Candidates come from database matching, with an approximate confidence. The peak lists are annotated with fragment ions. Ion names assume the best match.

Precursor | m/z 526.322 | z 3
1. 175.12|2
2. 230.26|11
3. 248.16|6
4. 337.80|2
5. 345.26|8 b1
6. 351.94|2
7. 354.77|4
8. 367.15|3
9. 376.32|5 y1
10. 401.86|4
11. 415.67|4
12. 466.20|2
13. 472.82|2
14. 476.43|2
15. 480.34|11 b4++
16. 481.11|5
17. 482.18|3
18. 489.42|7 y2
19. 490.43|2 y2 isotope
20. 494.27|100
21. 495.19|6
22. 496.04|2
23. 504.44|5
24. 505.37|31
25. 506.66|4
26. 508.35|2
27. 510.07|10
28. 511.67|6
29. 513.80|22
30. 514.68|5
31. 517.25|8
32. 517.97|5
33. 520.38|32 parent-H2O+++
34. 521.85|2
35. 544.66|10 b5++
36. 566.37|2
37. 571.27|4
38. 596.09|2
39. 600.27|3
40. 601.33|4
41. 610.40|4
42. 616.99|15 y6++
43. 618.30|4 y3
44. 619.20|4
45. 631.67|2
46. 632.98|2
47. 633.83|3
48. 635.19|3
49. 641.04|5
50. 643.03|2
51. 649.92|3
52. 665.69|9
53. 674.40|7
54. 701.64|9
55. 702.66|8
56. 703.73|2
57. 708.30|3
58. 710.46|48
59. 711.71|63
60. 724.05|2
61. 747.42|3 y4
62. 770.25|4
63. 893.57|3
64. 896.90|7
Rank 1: [+229.1629]-DK[+229.1629]QEEIK[+229.1629] 99%
Mods: a TMT 6/10/11-plex tag on the N-terminus, a TMT 6/10/11-plex tag on K2 and a TMT 6/10/11-plex tag on K7
Molecular formula: C61[13C]12H124N13[15N]3O21
Explained intensity: 17%
Backbone bonds with an ion: 5 of 6
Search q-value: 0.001
From protein: RBR-type E3 ubiquitin transferase (PAPYR_10359, A0ABQ8UBV6)
Location: 42-48
Measured neutral mass: 1575.944 Da
Order not shown by the fragments: K2-Q3

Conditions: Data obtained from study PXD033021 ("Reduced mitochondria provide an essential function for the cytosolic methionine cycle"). The sample is from Paratrimastix pyriformis. Digest: trypsin. Instrument = Orbitrap Fusion; fragmentation = CID. Low-resolution MS/MS; allow 0.5 m/z on fragment masses.